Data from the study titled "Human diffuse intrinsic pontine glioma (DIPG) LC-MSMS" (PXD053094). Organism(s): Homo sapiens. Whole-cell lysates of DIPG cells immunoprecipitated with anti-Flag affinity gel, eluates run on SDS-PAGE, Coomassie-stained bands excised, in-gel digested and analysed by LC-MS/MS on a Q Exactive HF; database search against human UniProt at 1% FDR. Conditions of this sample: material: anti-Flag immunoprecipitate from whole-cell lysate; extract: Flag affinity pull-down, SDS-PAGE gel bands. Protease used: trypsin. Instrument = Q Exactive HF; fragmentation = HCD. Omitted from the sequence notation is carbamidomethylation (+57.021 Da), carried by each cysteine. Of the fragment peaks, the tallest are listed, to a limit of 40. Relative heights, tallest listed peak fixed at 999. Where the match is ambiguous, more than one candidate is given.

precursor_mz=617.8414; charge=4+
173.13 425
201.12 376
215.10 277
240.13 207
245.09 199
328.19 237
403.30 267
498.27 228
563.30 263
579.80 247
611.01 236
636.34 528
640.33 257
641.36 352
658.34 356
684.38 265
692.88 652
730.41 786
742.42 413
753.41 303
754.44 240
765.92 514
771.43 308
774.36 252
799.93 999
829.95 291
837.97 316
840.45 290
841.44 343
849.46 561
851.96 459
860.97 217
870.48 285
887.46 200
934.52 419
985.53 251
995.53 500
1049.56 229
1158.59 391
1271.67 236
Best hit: VTGLTEGLVDVILYHQPDDKKK (very strong, 99%)
Mods: none
Formula: C111H182N28O35
Theoretical neutral mass: 2467.3322 Da
Mass error: +1.7 ppm
Bonds covered: 13 of 21
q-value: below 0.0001
Source protein: Isoform 2 of Heterogeneous nuclear ribonucleoprotein R (HNRNPR, O43390-2)
Position in protein: 269-290
Measured neutral mass: 2467.336 Da
Residues the ladder does not order: V1-T2, G3-L4, T5-E6, H15-Q16, P17-D19
Fragment matches:
173.13 425 a2
201.12 376 b2
215.10 277 VD internal
240.13 207 b3-H2O
245.09 199 unknown
328.19 237 LVD internal
403.30 267 y3
498.27 228 y8^2+
563.30 263 unknown
579.80 247 y9^2+
611.01 236 unknown
636.34 528 y10^2+
640.33 257 b7-H2O
641.36 352 unknown
658.34 356 b7
684.38 265 unknown
692.88 652 y11^2+
730.41 786 y6
742.42 413 y12^2+
753.41 303 b8-H2O
754.44 240 unknown
765.92 514 unknown
771.43 308 b8
774.36 252 unknown
799.93 999 y13^2+
829.95 291 unknown
837.97 316 unknown
840.45 290 unknown
841.44 343 y7-NH3
849.46 561 y14^2+
851.96 459 unknown
860.97 217 b16-H2O^2+
870.48 285 unknown
887.46 200 unknown
934.52 419 y16^2+
985.53 251 b10
995.53 500 y8
1049.56 229 y18^2+
1158.59 391 y9
1271.67 236 y10